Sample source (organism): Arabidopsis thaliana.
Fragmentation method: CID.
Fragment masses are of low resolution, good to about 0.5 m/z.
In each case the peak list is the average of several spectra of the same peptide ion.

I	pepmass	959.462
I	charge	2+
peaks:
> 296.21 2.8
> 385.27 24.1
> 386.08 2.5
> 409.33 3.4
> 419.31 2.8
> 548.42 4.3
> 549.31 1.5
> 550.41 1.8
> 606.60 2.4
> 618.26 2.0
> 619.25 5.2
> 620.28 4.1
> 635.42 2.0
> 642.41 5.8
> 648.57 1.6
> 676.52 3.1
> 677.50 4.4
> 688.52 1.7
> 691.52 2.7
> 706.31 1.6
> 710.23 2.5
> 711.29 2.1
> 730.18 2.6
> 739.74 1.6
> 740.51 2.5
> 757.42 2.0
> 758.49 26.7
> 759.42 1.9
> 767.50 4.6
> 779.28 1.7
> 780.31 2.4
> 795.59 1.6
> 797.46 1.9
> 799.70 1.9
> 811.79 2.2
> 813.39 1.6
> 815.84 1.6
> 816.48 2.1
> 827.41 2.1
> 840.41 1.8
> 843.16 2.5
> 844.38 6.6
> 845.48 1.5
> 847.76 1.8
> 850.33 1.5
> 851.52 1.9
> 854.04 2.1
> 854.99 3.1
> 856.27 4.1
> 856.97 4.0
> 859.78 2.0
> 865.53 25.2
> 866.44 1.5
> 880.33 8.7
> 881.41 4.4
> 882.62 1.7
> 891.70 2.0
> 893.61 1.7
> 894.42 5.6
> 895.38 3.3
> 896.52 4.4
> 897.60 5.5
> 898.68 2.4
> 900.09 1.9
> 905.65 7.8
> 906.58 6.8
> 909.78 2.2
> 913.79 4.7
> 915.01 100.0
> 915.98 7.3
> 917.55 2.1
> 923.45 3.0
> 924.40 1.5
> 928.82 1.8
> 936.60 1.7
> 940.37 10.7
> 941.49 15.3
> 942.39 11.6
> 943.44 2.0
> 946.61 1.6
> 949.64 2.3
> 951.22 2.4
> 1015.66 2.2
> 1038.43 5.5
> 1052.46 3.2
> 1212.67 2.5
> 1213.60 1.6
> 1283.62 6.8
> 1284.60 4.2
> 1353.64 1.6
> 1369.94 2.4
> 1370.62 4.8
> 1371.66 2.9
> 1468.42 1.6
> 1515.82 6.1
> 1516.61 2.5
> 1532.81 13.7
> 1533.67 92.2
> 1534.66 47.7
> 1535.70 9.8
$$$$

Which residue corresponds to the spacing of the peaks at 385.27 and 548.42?
Observed 163.15, residue mass 163.06, matched to tyrosine (Y).

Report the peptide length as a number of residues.
Number of residues: 15.

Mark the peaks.
y4 = 385.27 | y4 isotope = 386.08 | b1 = 419.31 | y5 = 548.42 | y5 isotope = 549.31 | y6-NH3 = 618.26 | b3 = 710.23 | b5 = 880.33 | b5 isotope = 881.41 | a6 = 923.45 | y10 = 1038.43 | b7 = 1052.46 | b8 = 1212.67 | b8 isotope = 1213.60 | b9 = 1283.62 | b9 isotope = 1284.60 | b10 = 1370.62 | b10 isotope = 1371.66 | b11 = 1533.67 | b11 isotope = 1534.66

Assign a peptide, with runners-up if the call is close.
(itraq8)-NMC(cam)GIATC(cam)ASYPVVA (confidence 99%)

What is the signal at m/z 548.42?
Assignment for m/z 548.42: y5, i.e. the last 5 residues (YPVVA), charge 1+.

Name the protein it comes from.
Thiol protease aleurain (ALEU, Q8H166), residues 344 to 358.

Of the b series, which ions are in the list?
b1, b3, b5, b7, b8, b9, b10 and b11.

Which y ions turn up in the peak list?
y4, y5 and y10.